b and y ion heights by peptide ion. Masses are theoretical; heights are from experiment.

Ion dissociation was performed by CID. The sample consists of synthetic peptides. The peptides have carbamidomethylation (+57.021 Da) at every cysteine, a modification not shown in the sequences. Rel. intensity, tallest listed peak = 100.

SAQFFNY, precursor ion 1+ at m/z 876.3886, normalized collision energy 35
287.135	6	b3
296.124	4	y2
434.203	31	b4
443.193	7	y3
581.272	100	b5
590.261	30	y4
695.315	77	b6
718.320	27	y5

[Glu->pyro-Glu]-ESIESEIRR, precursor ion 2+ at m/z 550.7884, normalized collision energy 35
175.119	19	y1
199.071	3	b2
287.177	2	y4(2+)
312.155	13	b3
331.220	100	y2
395.214	6	y6(2+)
441.198	17	b4
444.304	25	y3
451.756	9	y7(2+)
495.272	3	y8(2+)
528.230	6	b5
573.347	2	y4
657.273	2	b6
660.379	6	y5
770.357	1	b7
789.421	1	y6
926.458	41	b8

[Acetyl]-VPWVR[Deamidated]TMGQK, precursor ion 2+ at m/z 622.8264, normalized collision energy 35
332.193	2	y3
463.233	1	y4
524.287	2	b4
552.287	100	y9(2+)
564.281	1	y5
721.366	2	y6
1103.567	1	y9

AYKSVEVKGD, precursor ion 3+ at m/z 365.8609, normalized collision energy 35
209.618	2	y4(2+)
235.108	13	b2
274.140	2	y5(2+)
275.155	4	b5(2+)
319.161	7	y3
323.674	2	y6(2+)
339.676	15	b6(2+)
418.230	33	y4
431.237	100	y8(2+)
450.235	3	b4
512.769	45	y9(2+)
547.272	19	y5
549.303	7	b5
678.346	2	b6
733.373	2	y7

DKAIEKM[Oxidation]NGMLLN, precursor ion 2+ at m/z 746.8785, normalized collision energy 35
244.129	4	b2
246.145	3	y2
315.166	6	b3
343.198	2	b6(2+)
359.229	3	y3
428.250	20	b4
468.736	2	y8(2+)
473.737	1	b8(2+)
490.269	2	y4
502.247	4	b9(2+)
547.291	3	y5
557.293	16	b5
567.768	14	b10(2+)
589.799	3	y10(2+)
624.310	26	b11(2+)
625.318	9	y11(2+)
661.334	8	y6
680.852	100	b12(2+)
685.388	13	b6
689.365	51	y12(2+)
808.369	3	y7
832.423	10	b7
936.464	14	y8
946.466	11	b8
1003.488	7	b9
1065.507	19	y9
1134.528	16	b10
1178.591	8	y10
1247.612	10	b11
1249.628	12	y11

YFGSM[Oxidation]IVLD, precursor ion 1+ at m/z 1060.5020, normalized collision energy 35
459.281	2	y4
602.228	6	b5
606.317	5	y5
693.349	2	y6
715.312	22	b6
750.370	23	y7
814.380	84	b7
897.439	2	y8
927.464	100	b8

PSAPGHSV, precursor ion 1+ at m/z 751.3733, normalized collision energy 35
342.177	8	y3
399.199	2	y4
496.251	100	y5
547.262	28	b6
567.289	18	y6
634.294	13	b7
654.321	3	y7

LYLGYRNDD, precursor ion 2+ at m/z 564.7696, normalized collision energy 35
249.072	46	y2
277.155	49	b2
363.115	2	y3
390.239	14	b3
426.696	28	y7(2+)
440.737	3	b7(2+)
447.260	5	b4
498.251	33	b8(2+)
508.228	9	y8(2+)
519.216	11	y4
610.324	4	b5
682.279	15	y5
739.301	70	y6
766.425	4	b6
852.385	100	y7
880.468	3	b7
995.495	4	b8
1015.448	4	y8

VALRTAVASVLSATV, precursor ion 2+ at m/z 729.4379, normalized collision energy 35
219.134	6	y2
284.197	1	b3
290.171	3	y3
377.203	8	y4
435.264	2	b9(2+)
440.298	5	b4
484.798	7	b10(2+)
490.287	17	y5
541.346	18	b5
584.856	12	b12(2+)
589.356	12	y6
612.383	76	b6
620.375	22	b13(2+)
644.385	4	y13(2+)
670.898	59	b14(2+)
676.388	15	y7
679.904	13	y14(2+)
711.451	100	b7
747.425	9	y8
782.488	21	b8
846.493	5	y9
869.520	13	b9
917.530	1	y10
968.589	35	b10
1081.673	47	b11
1168.705	13	b12
1239.742	23	b13

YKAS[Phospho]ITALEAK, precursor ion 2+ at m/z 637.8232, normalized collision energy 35
218.150	65	y2
292.166	100	b2
322.146	2	b5(2+)
347.193	30	y3
363.203	35	b3
373.226	2	y7(2+)
460.277	30	y4
464.731	2	b8(2+)
492.244	2	y9(2+)
529.252	7	b9(2+)
530.201	7	b4
531.314	40	y5
556.292	30	y10(2+)
564.770	2	b10(2+)
632.361	26	y6
744.333	4	b6
745.445	60	y7
815.370	34	b7
912.444	36	y8
928.454	18	b8
983.481	96	y9
1057.497	64	b9
1111.576	2	y10
1128.534	17	b10

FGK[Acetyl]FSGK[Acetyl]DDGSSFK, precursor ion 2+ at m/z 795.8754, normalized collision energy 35
294.181	3	y2
375.203	73	b3
381.213	7	y3
468.245	3	y4
522.271	16	b4
525.267	16	y5
608.778	2	y11(2+)
609.303	9	b5
640.294	19	y6
649.288	2	b12(2+)
666.325	4	b6
693.830	32	y12(2+)
722.823	10	b13(2+)
755.321	32	y7
836.430	13	b7
925.426	15	y8
951.457	12	b8
982.448	58	y9
1066.484	14	b9
1069.480	100	y10
1123.505	2	b10
1210.537	4	b11
1216.548	84	y11
1297.570	3	b12
1444.638	4	b13

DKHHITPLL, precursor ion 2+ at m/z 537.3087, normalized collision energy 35
244.129	4	b2
245.186	7	y2
316.169	1	b5(2+)
342.239	48	y3
381.188	3	b3
415.219	6	b7(2+)
443.286	40	y4
471.761	100	b8(2+)
479.795	15	y8(2+)
518.247	9	b4
556.370	2	y5
631.331	35	b5
693.429	10	y6
732.379	50	b6
829.432	3	b7
830.488	15	y7
942.516	3	b8

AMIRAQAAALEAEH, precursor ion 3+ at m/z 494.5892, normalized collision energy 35
156.077	1	y1
203.085	5	b2
243.103	1	y4(2+)
285.119	2	y2
299.645	8	y5(2+)
316.169	1	b3
335.164	7	y6(2+)
336.187	5	b6(2+)
356.156	13	y3
370.682	6	y7(2+)
371.705	12	b7(2+)
406.201	4	y8(2+)
407.224	36	b8(2+)
442.742	51	b9(2+)
470.230	5	y9(2+)
472.270	6	b4
485.199	40	y4
499.284	3	b10(2+)
543.307	3	b5
563.805	15	b11(2+)
583.799	11	y11(2+)
598.283	36	y5
599.324	18	b12(2+)
640.341	72	y12(2+)
663.845	100	b13(2+)
669.320	38	y6
671.366	8	b6
705.862	4	y13(2+)
740.357	6	y7
742.403	7	b7
811.394	4	y8
813.440	6	b8
884.477	11	b9